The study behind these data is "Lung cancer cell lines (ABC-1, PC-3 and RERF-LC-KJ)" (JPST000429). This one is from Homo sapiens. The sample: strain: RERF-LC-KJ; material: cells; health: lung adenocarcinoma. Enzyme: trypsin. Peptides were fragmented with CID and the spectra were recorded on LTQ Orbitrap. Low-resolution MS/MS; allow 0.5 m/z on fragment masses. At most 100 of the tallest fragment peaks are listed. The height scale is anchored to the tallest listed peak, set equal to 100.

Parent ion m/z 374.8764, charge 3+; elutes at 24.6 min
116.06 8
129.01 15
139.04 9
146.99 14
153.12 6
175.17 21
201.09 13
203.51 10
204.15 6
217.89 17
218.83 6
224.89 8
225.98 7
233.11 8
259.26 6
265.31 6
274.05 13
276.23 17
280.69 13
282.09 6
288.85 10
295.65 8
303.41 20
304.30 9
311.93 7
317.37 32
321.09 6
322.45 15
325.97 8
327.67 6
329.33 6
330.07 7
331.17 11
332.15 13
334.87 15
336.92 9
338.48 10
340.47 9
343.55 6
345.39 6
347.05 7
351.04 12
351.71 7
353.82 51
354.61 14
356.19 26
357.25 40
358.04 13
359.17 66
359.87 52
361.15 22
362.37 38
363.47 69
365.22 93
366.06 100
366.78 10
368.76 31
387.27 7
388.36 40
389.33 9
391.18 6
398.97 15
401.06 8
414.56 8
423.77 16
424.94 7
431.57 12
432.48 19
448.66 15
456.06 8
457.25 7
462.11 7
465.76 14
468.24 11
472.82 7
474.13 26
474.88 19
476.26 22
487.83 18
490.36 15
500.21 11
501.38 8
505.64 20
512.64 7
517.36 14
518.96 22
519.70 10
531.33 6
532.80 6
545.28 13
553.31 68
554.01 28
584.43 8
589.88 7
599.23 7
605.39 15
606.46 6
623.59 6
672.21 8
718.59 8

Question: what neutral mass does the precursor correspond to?
From (m/z − 1.00728) × 3 we get 1121.607 Da.

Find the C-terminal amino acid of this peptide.
R, arginine.

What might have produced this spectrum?
QFKRTGETR
Match probability: 0.95

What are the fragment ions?
y1	175.17
y2 or b2	276.23
b4++	280.69
b5++	331.17
b6++	359.87
b8++	474.88
b6	718.59

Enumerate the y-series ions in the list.
y1.

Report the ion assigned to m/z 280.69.
It is b4++ at m/z 280.69: the first 4 residues (QFKR), charge 2+.

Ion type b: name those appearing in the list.
b4, b5, b6 and b8.